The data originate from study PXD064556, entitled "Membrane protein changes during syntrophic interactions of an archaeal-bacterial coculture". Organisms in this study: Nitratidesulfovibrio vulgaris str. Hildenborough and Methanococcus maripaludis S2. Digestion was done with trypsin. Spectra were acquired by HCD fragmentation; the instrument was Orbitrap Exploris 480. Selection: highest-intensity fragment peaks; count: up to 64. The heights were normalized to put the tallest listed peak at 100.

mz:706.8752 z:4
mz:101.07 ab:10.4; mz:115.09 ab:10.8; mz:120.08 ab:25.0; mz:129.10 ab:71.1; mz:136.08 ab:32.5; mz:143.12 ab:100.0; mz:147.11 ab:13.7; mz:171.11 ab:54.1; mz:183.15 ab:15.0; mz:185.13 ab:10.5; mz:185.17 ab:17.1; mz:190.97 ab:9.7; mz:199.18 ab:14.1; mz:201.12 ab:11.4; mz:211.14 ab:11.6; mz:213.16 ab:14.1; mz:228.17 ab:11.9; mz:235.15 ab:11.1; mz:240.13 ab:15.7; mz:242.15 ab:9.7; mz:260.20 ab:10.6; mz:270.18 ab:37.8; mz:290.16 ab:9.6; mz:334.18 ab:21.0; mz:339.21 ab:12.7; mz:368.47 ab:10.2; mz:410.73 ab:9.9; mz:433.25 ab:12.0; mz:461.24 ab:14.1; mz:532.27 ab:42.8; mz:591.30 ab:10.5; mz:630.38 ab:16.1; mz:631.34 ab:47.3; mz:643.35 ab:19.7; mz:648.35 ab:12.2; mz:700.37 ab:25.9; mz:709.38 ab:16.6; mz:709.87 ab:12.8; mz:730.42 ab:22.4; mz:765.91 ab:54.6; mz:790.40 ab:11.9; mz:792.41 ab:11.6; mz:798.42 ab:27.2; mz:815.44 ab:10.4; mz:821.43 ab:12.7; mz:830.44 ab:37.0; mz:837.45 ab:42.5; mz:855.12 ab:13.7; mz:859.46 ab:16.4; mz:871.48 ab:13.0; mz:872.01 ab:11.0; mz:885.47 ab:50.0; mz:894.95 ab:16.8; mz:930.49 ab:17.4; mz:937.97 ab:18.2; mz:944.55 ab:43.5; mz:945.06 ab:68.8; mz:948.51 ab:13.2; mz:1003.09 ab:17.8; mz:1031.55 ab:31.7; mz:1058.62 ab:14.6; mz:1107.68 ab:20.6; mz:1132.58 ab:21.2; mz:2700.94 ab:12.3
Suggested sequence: AVYVKFEISQELEEKTAEVVANAEK
Chance of being right: 0.99
Alternative assignments: -
Monoisotopic mass: 2823.4542 Da
Matched intensity: 59%
Bonds covered: 16 of 24
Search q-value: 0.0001
Protein match: Large ribosomal subunit protein eL8 (rpl7ae, P62426)
Protein's organism: Methanococcus maripaludis
Order not shown by the fragments: A1-V2, F6-E7, S9-Q10, L12-K15, N22-E24
Ions assigned:
mz,ion
101.07,Imm-Q
120.08,Imm-F
129.10,y1-H2O
136.08,Imm-Y
143.12,a2
147.11,y1
171.11,b2
201.12,int(IS)
228.17,int(VK)
270.18,int(VVA)
334.18,b3
433.25,b4
461.24,y4
532.27,y5
631.34,y6
700.37,y13-H2O(2+)
730.42,y7
765.91,y14(2+)
821.43,y15-H2O(2+)
830.44,y15(2+)
837.45,b7
859.46,y8
885.47,y23(3+)
930.49,y9
937.97,y17(2+)
1031.55,y10
1132.58,y20(2+)